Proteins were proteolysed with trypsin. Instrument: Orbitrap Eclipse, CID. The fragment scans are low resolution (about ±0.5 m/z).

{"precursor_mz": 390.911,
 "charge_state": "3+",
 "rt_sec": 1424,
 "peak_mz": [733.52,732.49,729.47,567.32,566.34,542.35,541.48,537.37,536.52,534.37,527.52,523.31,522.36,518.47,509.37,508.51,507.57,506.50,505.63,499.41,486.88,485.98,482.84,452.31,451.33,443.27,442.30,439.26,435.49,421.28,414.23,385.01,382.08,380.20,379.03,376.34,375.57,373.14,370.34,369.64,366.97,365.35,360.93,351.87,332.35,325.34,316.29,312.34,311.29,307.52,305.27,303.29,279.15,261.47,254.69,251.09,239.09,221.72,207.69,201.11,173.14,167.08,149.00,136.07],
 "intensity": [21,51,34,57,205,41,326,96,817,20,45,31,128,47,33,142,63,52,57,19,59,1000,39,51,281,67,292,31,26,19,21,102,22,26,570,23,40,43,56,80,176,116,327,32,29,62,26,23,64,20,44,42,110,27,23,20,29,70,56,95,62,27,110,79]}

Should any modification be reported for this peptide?
Yes. What should be reported: a TMTpro tag on K8.

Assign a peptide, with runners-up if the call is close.
VTTHPLAK(tmtpro)
Posterior probability: 98%

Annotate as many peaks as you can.
| m/z | ion |
|---|---|
| 173.14 | a2+ |
| 201.11 | b2+ |
| 360.93 | b7++ |
| 366.97 | y4++ |
| 385.01 | precursor-H2O+++ |
| 439.26 | b4+ |
| 451.33 | y1+ |
| 452.31 | y1+ isotope |
| 485.98 | y6++ |
| 522.36 | y2+ |
| 523.31 | y2+ isotope |
| 536.52 | y7++ |
| 732.49 | y4+ |
| 733.52 | y4+ isotope |

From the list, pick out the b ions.
b2, b4 and b7.